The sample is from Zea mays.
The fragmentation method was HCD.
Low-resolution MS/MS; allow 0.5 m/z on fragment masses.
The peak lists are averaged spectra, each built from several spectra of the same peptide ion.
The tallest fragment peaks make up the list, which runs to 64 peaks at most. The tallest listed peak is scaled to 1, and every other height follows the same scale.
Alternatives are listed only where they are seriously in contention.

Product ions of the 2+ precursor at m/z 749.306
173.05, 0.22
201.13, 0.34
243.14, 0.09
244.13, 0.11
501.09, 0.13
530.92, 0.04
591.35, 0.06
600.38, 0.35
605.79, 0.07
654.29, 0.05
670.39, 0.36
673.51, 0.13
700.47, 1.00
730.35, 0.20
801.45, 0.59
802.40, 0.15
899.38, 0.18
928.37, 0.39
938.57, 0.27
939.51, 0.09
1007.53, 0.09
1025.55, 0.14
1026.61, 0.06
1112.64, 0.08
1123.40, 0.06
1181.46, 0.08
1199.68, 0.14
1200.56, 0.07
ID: AESSSHMES(+79.97)PLSR (leaning, 70%) / AESSSHMESPLS(+79.97)R (doubtful, 30%)
Ions assigned (best match):
700.47 p-98^2
801.45 y7-98
928.37 b9-98
670.39 y6-98
600.38 y11-98^2
201.13 b2
938.57 y8-98
173.05 a2
730.35 b7
899.38 y7
802.40 y7-98 isotope
1199.68 y11-98
1025.55 y9-98
244.13 y2-18
939.51 y8-98 isotope
1112.64 y10-98
605.79 y10^2
1200.56 y11-98 isotope
1026.61 y9-98 isotope